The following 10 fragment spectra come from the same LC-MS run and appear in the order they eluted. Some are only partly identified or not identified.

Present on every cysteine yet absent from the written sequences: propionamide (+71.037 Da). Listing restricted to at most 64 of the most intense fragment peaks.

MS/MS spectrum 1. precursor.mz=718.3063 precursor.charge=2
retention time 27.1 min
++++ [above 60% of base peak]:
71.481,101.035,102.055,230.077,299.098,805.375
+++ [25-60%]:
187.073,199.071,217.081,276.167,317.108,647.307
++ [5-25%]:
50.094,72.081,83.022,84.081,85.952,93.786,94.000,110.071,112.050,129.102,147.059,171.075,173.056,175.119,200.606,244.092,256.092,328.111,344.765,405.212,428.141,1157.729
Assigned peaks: y1+ +R (175.119) | y2+ +T (276.167) | y3+ +E (405.212) | y5+ +NQ (647.307) | y7+ +GT (805.375) | b1+ +(+43.01)-G (101.035) | b2+ +E (230.077) | b3+ +S (317.108) | b3-H2O+ (299.098) | b4-H2O+ (428.141) | int. ES-H2O (199.071) | int. ES (217.081) | int. EN (244.092) | immonium E (102.055)
Call: (+43.01)-GESENAGTNQETR (90%)
Taxon: Homo sapiens | Measured neutral mass: 1434.598 Da

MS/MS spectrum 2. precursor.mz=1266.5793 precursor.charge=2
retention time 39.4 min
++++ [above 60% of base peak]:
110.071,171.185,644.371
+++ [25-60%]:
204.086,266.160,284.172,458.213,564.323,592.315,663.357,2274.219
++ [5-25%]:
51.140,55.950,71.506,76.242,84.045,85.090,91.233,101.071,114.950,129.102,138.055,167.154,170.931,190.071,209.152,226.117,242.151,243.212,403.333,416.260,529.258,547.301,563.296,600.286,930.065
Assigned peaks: y2+ +HK (284.172) | y3+ +C (458.213) | y4+ +A (529.258) | y5+ +A (600.286) | b6+ (592.315) | b7+ +A (663.357) | y2-H2O+ (266.160) | a2+ (129.102) | a6+ (564.323) | immonium E-H2O (84.045) | immonium Q (101.071) | immonium H (110.071)
Call: GVLQGHAVQETDDTSHQEAACHK (90%)
Taxon: Bos taurus | Measured neutral mass: 2531.144 Da

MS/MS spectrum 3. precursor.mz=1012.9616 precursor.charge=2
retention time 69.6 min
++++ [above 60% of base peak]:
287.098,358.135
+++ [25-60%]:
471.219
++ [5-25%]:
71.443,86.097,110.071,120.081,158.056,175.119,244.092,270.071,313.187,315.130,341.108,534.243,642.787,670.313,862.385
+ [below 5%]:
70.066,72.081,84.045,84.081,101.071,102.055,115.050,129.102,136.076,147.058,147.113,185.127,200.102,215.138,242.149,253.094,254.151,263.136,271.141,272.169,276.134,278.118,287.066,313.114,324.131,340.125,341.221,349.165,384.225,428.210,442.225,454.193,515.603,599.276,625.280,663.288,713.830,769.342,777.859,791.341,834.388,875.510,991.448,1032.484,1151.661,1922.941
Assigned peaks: y1+ +R (175.119) | y2+ +C (349.165) | y4+ +GQ (534.243) | y5+ +E (663.288) | y6+ +Q (791.341) | y7+ +A (862.385) | y9+ +AV (1032.484) | y11++ +HD (642.787) | y13++ +AA (713.830) | y14++ +Q (777.859) | y15++ +I (834.388) | b1+ +(+43.01)-N (158.056) | b2+ +E (287.098) | b3+ +A (358.135) | b4+ +I (471.219) | b5+ +Q (599.276) | b6+ +A (670.313) | y14-NH3++ (769.342) | b2-NH3+ (270.071) | b3-H2O+ (340.125) | b3-NH3+ (341.108) | b4-NH3+ (454.193) | int. AI (185.127) | int. QA (200.102) | int. IQ (242.149) | int. HD (253.094) | int. QAA (271.141) | int. AIQ (313.187) | int. QEG (315.130) | int. AHD (324.131) | int. AIQA (384.225) | int. VAQE (428.210) | immonium V (72.081) | immonium E-H2O (84.045) | immonium L/I (86.097) | immonium Q (101.071) | immonium E (102.055) | immonium H (110.071)
Call: (+43.01)-NEAIQAAHDAVAQEGQCR (90%)
Taxon: Homo sapiens | Measured neutral mass: 2023.909 Da

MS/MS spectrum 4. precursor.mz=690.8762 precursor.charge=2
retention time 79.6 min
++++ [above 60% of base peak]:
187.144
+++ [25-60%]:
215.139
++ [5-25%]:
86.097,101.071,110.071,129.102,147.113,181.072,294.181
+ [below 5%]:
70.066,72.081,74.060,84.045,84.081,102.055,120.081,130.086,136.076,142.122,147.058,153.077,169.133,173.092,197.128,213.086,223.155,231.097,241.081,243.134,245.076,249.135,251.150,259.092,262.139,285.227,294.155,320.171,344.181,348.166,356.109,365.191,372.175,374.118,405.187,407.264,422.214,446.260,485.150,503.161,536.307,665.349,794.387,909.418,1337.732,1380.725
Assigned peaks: y1+ +K (147.113) | y2+ +D (262.139) | y4+ +AI (446.260) | b1+ +(+43.01)-H (181.072) | b2+ +L (294.155) | b3+ +A (365.191) | b4+ +G (422.214) | y1-H2O+ (129.102) | y1-NH3+ (130.086) | a1+ (153.077) | immonium T (74.060) | immonium E-H2O (84.045) | immonium K-NH3 (84.081) | immonium L/I (86.097) | immonium E (102.055) | immonium H (110.071)
Call: (+43.01)-HLAGLGLTEAIDK (75%) / something else (25%)
Measured neutral mass: 1379.738 Da

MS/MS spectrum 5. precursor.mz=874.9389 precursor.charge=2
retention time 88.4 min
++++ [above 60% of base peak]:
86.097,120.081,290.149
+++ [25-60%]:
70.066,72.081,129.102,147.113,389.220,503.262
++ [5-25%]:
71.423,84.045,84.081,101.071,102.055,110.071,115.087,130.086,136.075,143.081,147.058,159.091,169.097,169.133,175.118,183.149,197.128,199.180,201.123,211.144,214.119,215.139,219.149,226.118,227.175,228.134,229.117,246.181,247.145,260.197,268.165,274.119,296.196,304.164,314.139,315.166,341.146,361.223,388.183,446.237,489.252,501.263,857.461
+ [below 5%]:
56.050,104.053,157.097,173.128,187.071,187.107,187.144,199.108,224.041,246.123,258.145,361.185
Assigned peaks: y1+ +K (147.113) | y2+ +I (260.197) | b1+ +(+43.01)-V (143.081) | b2+ +F (290.149) | b3+ +V (389.220) | b4+ +G (446.237) | b5+ +G (503.262) | y1-H2O+ (129.102) | y1-NH3+ (130.086) | a1+ (115.087) | a3+ (361.223) | int. VG (157.097) | int. LS-CO (173.128) | int. LS (201.123) | int. VGG (214.119) | int. FV-CO (219.149) | int. GGL (228.134) | int. FV (247.145) | int. GLS (258.145) | int. FVG (304.164) | int. GGLS (315.166) | int. FVGG (361.185) | immonium P (70.066) | immonium V (72.081) | immonium E-H2O (84.045) | immonium K-NH3 (84.081) | immonium L/I (86.097) | immonium Q (101.071) | immonium E (102.055) | immonium F (120.081)
Call: (+43.01)-VFVGGLSPDTSEEQIK (40%) / something else (60%)
Measured neutral mass: 1747.863 Da

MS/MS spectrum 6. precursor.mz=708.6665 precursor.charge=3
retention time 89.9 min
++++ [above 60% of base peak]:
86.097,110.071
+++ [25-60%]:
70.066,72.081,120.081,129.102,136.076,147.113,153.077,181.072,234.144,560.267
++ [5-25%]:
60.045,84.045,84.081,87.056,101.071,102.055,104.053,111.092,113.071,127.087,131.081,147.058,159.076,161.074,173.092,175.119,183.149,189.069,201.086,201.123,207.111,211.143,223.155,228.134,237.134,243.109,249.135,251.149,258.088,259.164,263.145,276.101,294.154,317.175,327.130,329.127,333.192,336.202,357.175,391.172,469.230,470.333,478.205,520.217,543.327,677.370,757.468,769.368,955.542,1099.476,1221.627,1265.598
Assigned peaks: y1+ +K (147.113) | y2+ +S (234.144) | y5+ +PND (560.267) | y9+ (1099.476) | b1+ +(+43.01)-H (181.072) | b2+ +L (294.154) | y1-H2O+ (129.102) | b3-NH3+ (391.172) | b4-NH3+ (520.217) | a1+ (153.077) | int. LN (228.134) | int. DPN (327.130) | int. LNE (357.175) | immonium S (60.045) | immonium P (70.066) | immonium E-H2O (84.045) | immonium K-NH3 (84.081) | immonium L/I (86.097) | immonium N (87.056) | immonium E (102.055) | immonium H (110.071) | immonium F (120.081)
Call: (+43.01)-HLNEIDLFHCIDPNDSK (40%) / something else (60%)
Measured neutral mass: 2122.978 Da

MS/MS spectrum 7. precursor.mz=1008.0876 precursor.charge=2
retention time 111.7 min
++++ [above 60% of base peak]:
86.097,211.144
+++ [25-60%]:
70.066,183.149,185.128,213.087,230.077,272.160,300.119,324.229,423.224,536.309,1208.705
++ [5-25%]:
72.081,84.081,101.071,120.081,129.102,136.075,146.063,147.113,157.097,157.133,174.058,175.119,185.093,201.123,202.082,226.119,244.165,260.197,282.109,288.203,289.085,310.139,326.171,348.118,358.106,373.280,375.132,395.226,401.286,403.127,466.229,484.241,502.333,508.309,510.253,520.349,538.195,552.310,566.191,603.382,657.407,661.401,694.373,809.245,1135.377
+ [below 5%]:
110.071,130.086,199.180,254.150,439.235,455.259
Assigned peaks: y1+ +K (147.113) | y2+ +L (260.197) | y3+ +I (373.280) | y4+ +F (520.349) | y5+ +H (657.407) | y10+ (1208.705) | y11++ +I (661.401) | b2+ +AL (185.128) | b3+ +S (272.160) | b5+ +PD (484.241) | b7+ +PI (694.373) | y1-H2O+ (129.102) | y1-NH3+ (130.086) | b3-H2O+ (254.150) | b5-H2O+ (466.229) | a2+ (157.133) | a3+ (244.165) | int. SPD-H2O (282.109) | int. SPD (300.119) | int. PDP (310.139) | int. PII (324.229) | int. DPI (326.171) | int. PDPI (423.224) | int. QNVI (455.259) | int. PDPII (536.309) | int. PQNVI (552.310) | immonium P (70.066) | immonium V (72.081) | immonium K-NH3 (84.081) | immonium L/I (86.097) | immonium Q (101.071) | immonium H (110.071) | immonium F (120.081)
Call: ALSPDPIIPQNVIHFILK (99%)
Taxon: Homo sapiens | Measured neutral mass: 2014.161 Da

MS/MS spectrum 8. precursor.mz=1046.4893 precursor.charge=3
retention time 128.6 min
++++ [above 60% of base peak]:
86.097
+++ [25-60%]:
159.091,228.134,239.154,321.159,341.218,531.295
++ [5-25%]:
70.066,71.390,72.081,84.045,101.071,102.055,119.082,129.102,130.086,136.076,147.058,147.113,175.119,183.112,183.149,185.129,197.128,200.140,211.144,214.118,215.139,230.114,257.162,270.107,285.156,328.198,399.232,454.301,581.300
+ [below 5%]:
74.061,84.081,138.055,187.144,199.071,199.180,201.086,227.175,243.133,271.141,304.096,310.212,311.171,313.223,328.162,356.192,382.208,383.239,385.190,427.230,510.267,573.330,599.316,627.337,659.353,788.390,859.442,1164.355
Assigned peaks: y1+ +K (147.113) | y1++ (74.061) | y2+ +C (321.159) | y4+ +PI (531.295) | y5+ +Q (659.353) | y6+ +E (788.390) | y7+ +A (859.442) | b2+ +TQ (230.114) | y1-H2O+ (129.102) | y1-NH3+ (130.086) | int. PI-CO (183.149) | int. AL (185.129) | int. LT-CO (187.144) | int. LT-H2O (197.128) | int. EA (201.086) | int. PI (211.144) | int. NV (214.118) | int. LT (215.139) | int. LE (243.133) | int. NVA (285.156) | int. CE (304.096) | int. PIC (385.190) | immonium P (70.066) | immonium V (72.081) | immonium E-H2O (84.045) | immonium K-NH3 (84.081) | immonium L/I (86.097) | immonium Q (101.071) | immonium E (102.055) | immonium W (159.091)
Call: TQDQDENVALEACEFWLTLAEQPICK via the M+1 peak (20%) / TQDQDEN(+0.98)VALEACEFWLTLAEQPICK (10%) / something else (70%)
The 1 Da shift has two readings: isotope or deamidation.
Measured neutral mass: 3136.446 Da (M+1 peak)

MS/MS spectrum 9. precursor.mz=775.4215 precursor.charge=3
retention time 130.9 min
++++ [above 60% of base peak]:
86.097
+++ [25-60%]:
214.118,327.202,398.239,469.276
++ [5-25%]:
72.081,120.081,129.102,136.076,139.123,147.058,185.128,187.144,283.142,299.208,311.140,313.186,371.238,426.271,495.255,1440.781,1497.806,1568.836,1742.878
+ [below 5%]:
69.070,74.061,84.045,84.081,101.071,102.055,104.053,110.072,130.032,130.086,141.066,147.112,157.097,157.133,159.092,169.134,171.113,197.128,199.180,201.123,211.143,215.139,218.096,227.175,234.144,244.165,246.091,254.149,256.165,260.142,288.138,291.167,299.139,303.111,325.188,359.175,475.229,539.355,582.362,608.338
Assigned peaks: y1+ +K (147.112) | y1++ (74.061) | y2+ +S (234.144) | y3+ +G (291.167) | y5+ +GF (495.255) | y6+ +I (608.338) | y14+ (1440.781) | y15+ +G (1497.806) | y16+ +A (1568.836) | y17+ +C (1742.878) | b2+ +(+43.01)-GL (214.118) | b3+ +I (327.202) | b4+ +A (398.239) | b5+ +A (469.276) | b6+ +I (582.362) | y1-H2O+ (129.102) | y1-NH3+ (130.086) | a3+ (299.208) | int. IA-CO (157.133) | int. IG (171.113) | int. IA (185.128) | int. LI-CO (199.180) | int. CA-CO (218.096) | int. LI (227.175) | int. CA (246.091) | int. IAA (256.165) | int. IC-CO (260.142) | int. IC (288.138) | int. CAG (303.111) | int. AIC (359.175) | immonium E-H2O (84.045) | immonium K-NH3 (84.081) | immonium L/I (86.097) | immonium E (102.055) | immonium H (110.072) | immonium F (120.081)
Call: (+43.01)-GLIAAICAGPTALLAHEIGFGSK (90%)
Taxon: Homo sapiens | Measured neutral mass: 2323.243 Da

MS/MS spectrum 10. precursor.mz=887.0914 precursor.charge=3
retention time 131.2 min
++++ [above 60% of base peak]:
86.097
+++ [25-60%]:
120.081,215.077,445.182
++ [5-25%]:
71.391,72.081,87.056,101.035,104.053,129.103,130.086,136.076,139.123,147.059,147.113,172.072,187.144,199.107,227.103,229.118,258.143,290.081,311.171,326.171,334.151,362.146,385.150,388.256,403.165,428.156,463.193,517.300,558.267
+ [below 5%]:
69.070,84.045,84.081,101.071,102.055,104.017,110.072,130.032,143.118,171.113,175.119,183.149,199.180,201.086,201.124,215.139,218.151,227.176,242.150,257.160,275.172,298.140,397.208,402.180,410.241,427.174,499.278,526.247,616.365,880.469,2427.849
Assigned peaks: y1+ +K (147.113) | y2+ +Q (275.172) | y3+ +L (388.256) | y4+ +E (517.300) | y5+ +V (616.365) | y7+ +TY (880.469) | b1+ +(+43.01)-G (101.035) | b2+ +N (215.077) | b3+ +F (362.146) | b4+ +T (463.193) | y1-H2O+ (129.103) | y1-NH3+ (130.086) | y2-H2O+ (257.160) | y2-NH3+ (258.143) | b4-H2O+ (445.182) | b5-H2O+ (558.267) | a3+ (334.151) | int. VA-CO (143.118) | int. VA (171.113) | int. TL-CO (187.144) | int. PE-CO (199.107) | int. AE (201.086) | int. EV-CO (201.124) | int. TL (215.139) | int. PE (227.103) | int. EV (229.118) | int. LQ (242.150) | int. PEV (326.171) | int. PEVA (397.208) | int. PEVAE (526.247) | immonium V (72.081) | immonium E-H2O (84.045) | immonium K-NH3 (84.081) | immonium L/I (86.097) | immonium N (87.056) | immonium Q (101.071) | immonium E (102.055) | immonium F (120.081) | immonium Y (136.076)
Call: (+43.01)-GNFTLPEVAECFDEITYVELQK (40%) / something else (60%)
Measured neutral mass: 2658.252 Da

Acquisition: The material is from Homo sapiens. Proof-of-concept study creating L-DOPA-containing peptides by enzymatic tyrosinase conversion of a whole-proteome digest, to support detection of L-DOPA misincorporation into proteins. A pooled digest of untreated SH-SY5Y neuroblastoma cells was analysed unconverted and after tyrosinase conversion at three enzyme-to-peptide ratios. Digestion of the proteins employed trypsin. The instrument in this experiment was Q Exactive.